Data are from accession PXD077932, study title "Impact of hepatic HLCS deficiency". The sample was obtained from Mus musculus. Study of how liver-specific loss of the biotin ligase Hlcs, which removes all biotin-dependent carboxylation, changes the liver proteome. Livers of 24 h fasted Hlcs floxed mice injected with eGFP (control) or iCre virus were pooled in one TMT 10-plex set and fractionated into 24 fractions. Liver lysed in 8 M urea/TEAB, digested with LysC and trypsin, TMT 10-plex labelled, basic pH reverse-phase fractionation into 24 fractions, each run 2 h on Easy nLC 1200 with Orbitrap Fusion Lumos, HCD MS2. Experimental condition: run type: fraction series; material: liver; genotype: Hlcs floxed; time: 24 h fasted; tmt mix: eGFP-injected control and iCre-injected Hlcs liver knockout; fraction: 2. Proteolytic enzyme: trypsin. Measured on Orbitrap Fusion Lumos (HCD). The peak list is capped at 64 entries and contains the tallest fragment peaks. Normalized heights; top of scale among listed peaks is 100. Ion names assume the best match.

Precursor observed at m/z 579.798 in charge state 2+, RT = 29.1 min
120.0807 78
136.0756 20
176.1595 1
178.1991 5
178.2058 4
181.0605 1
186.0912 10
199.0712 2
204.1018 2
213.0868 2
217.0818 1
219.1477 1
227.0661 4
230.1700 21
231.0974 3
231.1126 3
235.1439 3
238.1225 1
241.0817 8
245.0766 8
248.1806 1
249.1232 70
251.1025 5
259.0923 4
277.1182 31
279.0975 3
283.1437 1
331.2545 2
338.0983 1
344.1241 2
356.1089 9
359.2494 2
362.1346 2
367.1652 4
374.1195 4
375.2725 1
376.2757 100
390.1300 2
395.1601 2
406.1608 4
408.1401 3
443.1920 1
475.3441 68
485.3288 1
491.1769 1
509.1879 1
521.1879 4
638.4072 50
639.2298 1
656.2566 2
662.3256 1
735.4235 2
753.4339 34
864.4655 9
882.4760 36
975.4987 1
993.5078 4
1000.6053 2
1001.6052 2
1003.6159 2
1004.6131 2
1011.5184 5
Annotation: 376.2757 [y1]; 475.3441 [y2]; 638.4072 [y3]; 753.4339 [y4]; 882.4760 [y5]; 1011.5184 [y6]; 277.1182 [b2]; 406.1608 [b3]; 521.1879 [b4]; 359.2494 [y1-NH3]; 735.4235 [y4-H2O]; 864.4655 [y5-H2O]; 993.5078 [y6-H2O]; 249.1232 [a2]; 217.0818 [internal ED-CO]; 227.0661 [internal ED-H2O]; 231.0974 [internal EE-CO]; 241.0817 [internal EE-H2O]; 245.0766 [internal ED]; 251.1025 [internal DY-CO]; 259.0923 [internal EE]; 279.0975 [internal DY]; 356.1089 [internal EED-H2O]; 374.1195 [internal EED]; 390.1300 [internal EDY-H2O]; 408.1401 [internal EDY]; 120.0807 [immonium F]; 136.0756 [immonium Y]; 230.1700 [intact tag]
Candidates:
#1 FEEDYVK[TMT6plex] | 99%
Calculated mass: 1157.5807 Da | Share of listed intensity explained: 89% | Bond coverage: 6 of 6 | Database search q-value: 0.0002 | Organism: Mus musculus | Order taken from the database: none